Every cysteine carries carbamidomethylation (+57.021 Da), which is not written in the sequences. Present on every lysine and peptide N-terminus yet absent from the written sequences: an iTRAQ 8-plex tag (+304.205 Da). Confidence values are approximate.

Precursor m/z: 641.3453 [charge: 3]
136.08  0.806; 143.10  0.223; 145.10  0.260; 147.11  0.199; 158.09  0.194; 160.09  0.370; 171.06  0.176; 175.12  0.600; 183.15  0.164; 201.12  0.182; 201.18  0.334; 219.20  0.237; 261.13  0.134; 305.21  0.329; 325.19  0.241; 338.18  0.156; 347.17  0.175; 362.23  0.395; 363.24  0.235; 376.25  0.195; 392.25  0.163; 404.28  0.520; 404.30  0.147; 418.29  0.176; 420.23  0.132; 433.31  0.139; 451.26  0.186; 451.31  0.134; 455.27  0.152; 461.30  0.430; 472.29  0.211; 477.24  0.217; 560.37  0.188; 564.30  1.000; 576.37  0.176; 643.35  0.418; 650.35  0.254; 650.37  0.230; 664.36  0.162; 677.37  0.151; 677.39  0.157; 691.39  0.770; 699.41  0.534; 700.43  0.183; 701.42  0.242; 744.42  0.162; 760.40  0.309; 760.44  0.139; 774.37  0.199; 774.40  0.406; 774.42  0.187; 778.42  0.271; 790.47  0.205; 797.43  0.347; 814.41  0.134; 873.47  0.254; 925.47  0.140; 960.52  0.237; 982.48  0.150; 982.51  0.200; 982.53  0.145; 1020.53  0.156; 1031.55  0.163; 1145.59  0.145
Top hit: VTADVTSAVMGNPVTR - confident
Modified residues: only the fixed ones
Calculated monoisotopic mass: 1921.0246 Da
Precursor mass error: -5.5 ppm
Intensity explained: 26%
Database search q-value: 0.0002
Protein match: SCY1-like protein 2 (Scyl2, Q8CFE4)
Position in protein: 15-30
Organism: Mus musculus
Order not fixed by the main ion series: T2-A3, S7-A8, G11-N12, P13-T15
Peaks accounted for:
m/z 175.12: y1
m/z 472.29: y4
m/z 643.35: y6
m/z 774.40: y7
m/z 873.47: y8
m/z 1031.55: y10
m/z 404.28: b1
m/z 576.37: b3
m/z 691.39: b4
m/z 790.47: b5
m/z 158.09: y1-NH3
m/z 455.27: y4-NH3
m/z 960.52: b7-H2O

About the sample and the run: Organism of origin: Mus musculus. Conditions of this sample: material: cultured fibroblast cells; time: 24 h treatment; medium: DMEM with 10% fetal bovine serum; mixed in run: normal NIH-3T3 and Ras-transformed NIH-3T3 cells treated with vehicle (DMSO), geldanamycin, PU-H71 or pochoxime A. Enzymatic digestion was performed using trypsin. Measured on TripleTOF 5600.